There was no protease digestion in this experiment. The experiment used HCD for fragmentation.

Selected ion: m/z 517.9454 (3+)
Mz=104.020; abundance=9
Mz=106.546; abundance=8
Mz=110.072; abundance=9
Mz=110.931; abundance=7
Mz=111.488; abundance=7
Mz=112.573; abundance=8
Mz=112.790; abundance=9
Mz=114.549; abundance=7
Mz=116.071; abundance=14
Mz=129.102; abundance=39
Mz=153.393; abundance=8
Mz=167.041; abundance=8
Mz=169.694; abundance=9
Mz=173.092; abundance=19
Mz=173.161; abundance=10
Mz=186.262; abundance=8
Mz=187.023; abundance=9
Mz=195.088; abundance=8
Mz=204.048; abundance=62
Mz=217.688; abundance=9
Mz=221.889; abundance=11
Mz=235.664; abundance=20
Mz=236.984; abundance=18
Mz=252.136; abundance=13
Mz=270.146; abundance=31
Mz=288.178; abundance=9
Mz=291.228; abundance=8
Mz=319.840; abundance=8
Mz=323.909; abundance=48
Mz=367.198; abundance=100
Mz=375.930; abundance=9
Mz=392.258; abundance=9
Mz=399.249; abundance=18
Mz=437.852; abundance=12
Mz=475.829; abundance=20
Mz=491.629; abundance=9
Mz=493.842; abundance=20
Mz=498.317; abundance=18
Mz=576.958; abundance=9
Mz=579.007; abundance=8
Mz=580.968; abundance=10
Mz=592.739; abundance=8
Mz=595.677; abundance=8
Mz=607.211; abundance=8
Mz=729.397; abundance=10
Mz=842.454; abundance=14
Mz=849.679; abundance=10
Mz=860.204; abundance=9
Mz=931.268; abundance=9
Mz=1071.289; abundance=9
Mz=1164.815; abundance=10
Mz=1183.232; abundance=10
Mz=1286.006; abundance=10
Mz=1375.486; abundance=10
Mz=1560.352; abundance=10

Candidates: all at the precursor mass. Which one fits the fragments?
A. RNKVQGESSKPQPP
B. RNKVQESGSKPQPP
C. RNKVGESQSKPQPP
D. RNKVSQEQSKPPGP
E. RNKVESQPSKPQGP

The answer is D. Matched ions (b and y): 3 for A, 4 for B, 3 for C, 7 for D and 5 for E.

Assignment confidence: 99%
Explained peaks: 116.071 -> y1; 173.092 -> y2; 270.146 -> y3; 367.198 -> y4; 399.249 -> b3; 498.317 -> b4; 842.454 -> b7; 252.136 -> y3-H2O